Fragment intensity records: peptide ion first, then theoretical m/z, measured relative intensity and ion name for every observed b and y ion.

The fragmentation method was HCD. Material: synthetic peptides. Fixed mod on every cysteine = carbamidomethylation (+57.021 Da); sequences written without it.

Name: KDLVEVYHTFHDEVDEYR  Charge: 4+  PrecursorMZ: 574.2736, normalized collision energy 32
175.119 (0.149) = y1+
244.129 (0.113) = b2+
291.630 (0.011) = y4++
338.182 (0.645) = y2+
357.213 (0.051) = b3+
456.282 (0.081) = b4+
457.235 (0.163) = b11+++
467.225 (0.399) = y3+
483.213 (0.146) = y11+++
492.761 (0.055) = b8++
495.577 (0.226) = b12+++
531.728 (0.209) = y8++
537.567 (0.067) = y12+++
538.591 (0.251) = b13+++
543.285 (0.063) = b9++
571.614 (0.035) = b14+++
582.252 (1.000) = y4+
585.324 (0.212) = b5+
605.262 (0.071) = y9++
609.956 (0.049) = b15+++
613.604 (0.039) = y14+++
616.819 (0.049) = b10++
646.627 (0.116) = y15+++
655.786 (0.277) = y10++
681.320 (0.584) = y5+
684.393 (0.202) = b6+
722.664 (0.111) = y17+++
724.315 (0.455) = y11++
742.862 (0.079) = b12++
805.847 (0.255) = y12++
807.383 (0.105) = b13++
810.363 (0.302) = y6+
847.456 (0.098) = b7+
855.381 (0.174) = y13++
914.431 (0.044) = b15++
919.903 (0.307) = y14++
925.390 (0.296) = y7+
969.437 (0.180) = y15++
1062.449 (0.108) = y8+
1209.517 (0.100) = y9+
1232.631 (0.012) = b10+
1310.565 (0.070) = y10+

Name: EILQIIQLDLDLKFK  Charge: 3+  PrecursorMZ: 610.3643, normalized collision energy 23
243.134 (0.147) = b2+
356.218 (0.039) = b3+
439.753 (0.031) = y7++
496.295 (0.035) = y8++
560.324 (0.240) = y9++
616.866 (0.795) = y10++
673.408 (1.000) = y11++
737.437 (0.894) = y12++
793.979 (0.964) = y13++
878.498 (0.047) = y7+
991.582 (0.091) = y8+
1119.641 (0.025) = y9+

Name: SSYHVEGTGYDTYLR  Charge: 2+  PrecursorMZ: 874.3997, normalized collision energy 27
175.119 (0.053) = y1+
475.194 (0.579) = b4+
552.314 (0.185) = y4+
574.262 (0.531) = b5+
667.341 (0.031) = y5+
703.305 (0.346) = b6+
705.836 (0.560) = y12++
760.326 (0.077) = b7+
787.368 (0.181) = y13++
830.404 (0.060) = y6+
861.374 (0.087) = b8+
887.426 (0.220) = y7+
988.473 (0.091) = y8+
1045.495 (0.485) = y9+
1174.537 (1.000) = y10+
1196.485 (0.093) = b11+
1273.606 (0.547) = y11+
1410.665 (0.050) = y12+

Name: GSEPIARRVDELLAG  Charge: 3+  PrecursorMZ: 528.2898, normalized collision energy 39
145.061 (0.027) = b2+
147.076 (0.251) = y2+
434.243 (0.038) = b8++
483.778 (0.008) = b9++
541.291 (0.766) = b10++
550.315 (0.011) = y10++
605.812 (1.000) = b11++
655.383 (0.061) = y12++
662.354 (0.414) = b12++
718.896 (0.194) = b13++
719.904 (0.038) = y13++
754.415 (0.023) = b14++

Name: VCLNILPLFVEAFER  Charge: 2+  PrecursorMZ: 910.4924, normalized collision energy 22
260.106 (0.116) = b2+
373.190 (0.089) = b3+
487.233 (0.087) = b4+
600.317 (0.259) = b5+
713.401 (0.216) = b6+
750.378 (0.025) = y6+
897.446 (0.026) = y7+
1107.583 (1.000) = y9+
1220.667 (0.525) = y10+
1333.751 (0.082) = y11+
1447.794 (0.151) = y12+
1560.878 (0.098) = y13+

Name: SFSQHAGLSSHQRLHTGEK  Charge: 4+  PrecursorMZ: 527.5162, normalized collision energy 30
147.113 (0.043) = y1+
235.108 (0.124) = b2+
333.177 (0.011) = y3+
427.222 (0.021) = y11+++
434.225 (0.012) = y4+
484.767 (0.010) = y8++
507.602 (0.038) = y14+++
553.289 (0.368) = y15+++
553.297 (0.368) = y9++
596.813 (0.040) = y10++
624.986 (1.000) = y17+++
640.329 (0.087) = y11++
674.008 (0.154) = y18+++
696.871 (0.049) = y12++
725.381 (0.228) = y13++
760.900 (0.249) = y14++
829.430 (0.221) = y15++

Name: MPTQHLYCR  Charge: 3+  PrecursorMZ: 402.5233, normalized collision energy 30
175.119 (0.186) = y1+
229.101 (0.009) = b2+
298.136 (0.008) = b5++
306.152 (0.033) = y4++
335.150 (0.211) = y2+
374.682 (0.580) = y5++
438.711 (0.060) = y6++
489.235 (0.578) = y7++
498.213 (1.000) = y3+
537.761 (0.771) = y8++
595.266 (0.027) = b5+
611.297 (0.955) = y4+
748.356 (0.961) = y5+
876.414 (0.342) = y6+
977.462 (0.230) = y7+

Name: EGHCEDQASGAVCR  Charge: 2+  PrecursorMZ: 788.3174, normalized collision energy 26
175.119 (0.060) = y1+
324.130 (0.292) = b3+
335.150 (0.126) = y2+
434.218 (0.074) = y3+
484.161 (0.120) = b4+
505.255 (0.022) = y4+
562.277 (0.127) = y5+
613.203 (0.091) = b5+
649.309 (0.221) = y6+
695.285 (1.000) = y12++
720.346 (0.169) = y7+
723.796 (0.196) = y13++
728.230 (0.120) = b6+
848.404 (0.257) = y8+
856.289 (0.100) = b7+
927.326 (0.116) = b8+
963.431 (0.189) = y9+
1014.358 (0.074) = b9+
1092.474 (0.208) = y10+
1142.417 (0.054) = b11+
1241.485 (0.064) = b12+
1252.505 (0.343) = y11+